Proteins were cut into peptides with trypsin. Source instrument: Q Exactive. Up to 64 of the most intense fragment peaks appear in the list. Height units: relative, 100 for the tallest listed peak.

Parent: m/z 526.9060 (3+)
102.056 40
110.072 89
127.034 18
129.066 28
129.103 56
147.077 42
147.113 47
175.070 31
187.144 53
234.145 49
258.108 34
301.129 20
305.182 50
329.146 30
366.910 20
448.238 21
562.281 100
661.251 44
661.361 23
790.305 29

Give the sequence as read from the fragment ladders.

In neutral form, the 3+ precursor at m/z 526.9060 has a mass of 1577.696 Da.

y series, read from the C-terminus, starting from water plus a proton (19.018):
y1 147.113: +128.095 = K
y2 234.145: +87.032 = S
y3 305.182: +71.037 = A
y4 448.238: +143.056 = E(+14.02)
y5 562.281: +114.043 = N
y6 661.361: +99.080 = V
Subtracting the last y ion from MH+: 917.34 = an unresolved gap

Starting from a proton (1.007), the b series reads from the N-terminus:
b2 175.070: +174.063 = possibly A + C, or S + S (order not shown)
b? 661.251: +486.181 = an unresolved gap
b? 790.305: +129.054 = E

b 790.305 plus y 661.361 differs from the neutral mass plus two protons by 128.04 = Q

From these steps alone: [gap 174.063][gap 486.181]EQVNE(me)ASK.

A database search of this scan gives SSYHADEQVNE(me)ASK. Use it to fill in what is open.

The gap of 174.063 is SS, calculated 174.064.
The gap of 486.181 is YHAD, calculated 486.186.
Whole peptide: calculated 1577.696 Da, measured 1577.696.

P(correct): 90%
Ion assignments: 562.281: y5, 110.072: imm H, 129.103: y1-18, 305.182: y3, 234.145: y2, 147.113: y1, 661.251: b6, 147.077: a2, 102.056: imm E, 258.108: int EQ, 175.070: b2, 329.146: int NE(me)A, 790.305: b7, 661.361: y6, 448.238: y4, 301.129: int YH